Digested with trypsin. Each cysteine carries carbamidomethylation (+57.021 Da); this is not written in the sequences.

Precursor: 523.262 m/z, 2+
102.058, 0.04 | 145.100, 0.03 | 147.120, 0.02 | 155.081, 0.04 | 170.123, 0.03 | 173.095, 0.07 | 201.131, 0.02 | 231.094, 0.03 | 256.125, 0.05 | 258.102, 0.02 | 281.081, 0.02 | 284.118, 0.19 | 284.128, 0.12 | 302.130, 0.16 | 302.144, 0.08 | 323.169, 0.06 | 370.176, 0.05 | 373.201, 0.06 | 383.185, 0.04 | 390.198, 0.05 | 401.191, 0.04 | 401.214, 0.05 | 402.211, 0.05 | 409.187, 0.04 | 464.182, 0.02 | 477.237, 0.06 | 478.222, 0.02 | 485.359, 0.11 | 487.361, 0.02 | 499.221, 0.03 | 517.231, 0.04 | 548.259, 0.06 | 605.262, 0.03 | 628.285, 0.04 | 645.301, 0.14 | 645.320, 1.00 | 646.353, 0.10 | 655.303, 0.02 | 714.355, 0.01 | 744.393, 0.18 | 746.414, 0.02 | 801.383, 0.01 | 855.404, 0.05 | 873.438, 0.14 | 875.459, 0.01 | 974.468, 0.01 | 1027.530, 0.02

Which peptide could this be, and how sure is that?
ATEVPASNEK [very strong]

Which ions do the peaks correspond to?
390.198 y3, 477.237 y4, 548.259 y5, 645.320 y6, 323.169 y6(2+), 744.393 y7, 873.438 y8, 974.468 y9, 173.095 b2, 302.130 b3, 628.285 y6-NH3, 855.404 y8-H2O, 155.081 b2-H2O, 284.128 b3-H2O, 383.185 b4-H2O, 145.100 a2, 370.176 int PASN

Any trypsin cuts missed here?
Missed cleavages: none.